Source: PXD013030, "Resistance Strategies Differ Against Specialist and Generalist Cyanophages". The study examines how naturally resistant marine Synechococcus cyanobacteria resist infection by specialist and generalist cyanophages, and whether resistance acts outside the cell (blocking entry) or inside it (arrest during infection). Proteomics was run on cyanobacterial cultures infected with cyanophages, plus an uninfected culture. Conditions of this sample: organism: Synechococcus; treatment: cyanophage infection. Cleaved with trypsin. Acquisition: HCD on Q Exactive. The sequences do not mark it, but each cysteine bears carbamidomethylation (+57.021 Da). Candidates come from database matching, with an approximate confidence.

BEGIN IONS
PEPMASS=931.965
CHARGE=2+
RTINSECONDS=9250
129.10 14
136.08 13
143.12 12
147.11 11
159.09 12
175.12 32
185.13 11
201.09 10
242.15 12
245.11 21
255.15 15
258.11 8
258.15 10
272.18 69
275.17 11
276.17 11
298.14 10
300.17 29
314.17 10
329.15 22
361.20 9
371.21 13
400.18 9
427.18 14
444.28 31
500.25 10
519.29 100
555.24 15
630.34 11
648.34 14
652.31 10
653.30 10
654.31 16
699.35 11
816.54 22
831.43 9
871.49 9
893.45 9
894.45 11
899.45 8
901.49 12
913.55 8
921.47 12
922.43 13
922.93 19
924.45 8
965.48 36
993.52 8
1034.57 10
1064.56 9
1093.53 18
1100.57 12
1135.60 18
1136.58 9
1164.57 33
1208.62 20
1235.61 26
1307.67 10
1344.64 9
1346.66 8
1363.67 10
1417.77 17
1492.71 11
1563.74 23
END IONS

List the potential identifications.
WIAEQAAQGM(ox)LEPFQK
ID confidence: fairly confident

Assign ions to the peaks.
y1: 147.11
y2: 275.17
y4: 519.29
y5: 648.34
y8: 965.48
y9: 1093.53
y10: 1164.57
y11: 1235.61
y12: 1363.67
y13: 1492.71
y14: 1563.74
b2: 300.17
b3: 371.21
b4: 500.25
b6: 699.35
y1-H2O: 129.10
y2-NH3: 258.15
y10-CH4SO: 1100.57
a2: 272.18
internal IA: 185.13
internal AE: 201.09
internal EQ: 258.11
internal IAE: 314.17
internal AEQ: 329.15
internal AEQA: 400.18
imm. W: 159.09

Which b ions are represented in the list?
b2, b3, b4 and b6.

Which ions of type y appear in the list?
y1, y2, y4, y5, y8, y9, y10, y11, y12, y13 and y14.

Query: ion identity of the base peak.
m/z 519.29 is assigned as y4, that is, the last 4 residues (PFQK), charge 1+.

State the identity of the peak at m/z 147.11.
The ion y1 gives the peak at m/z 147.11; it corresponds to the last residue (K), charge 1+.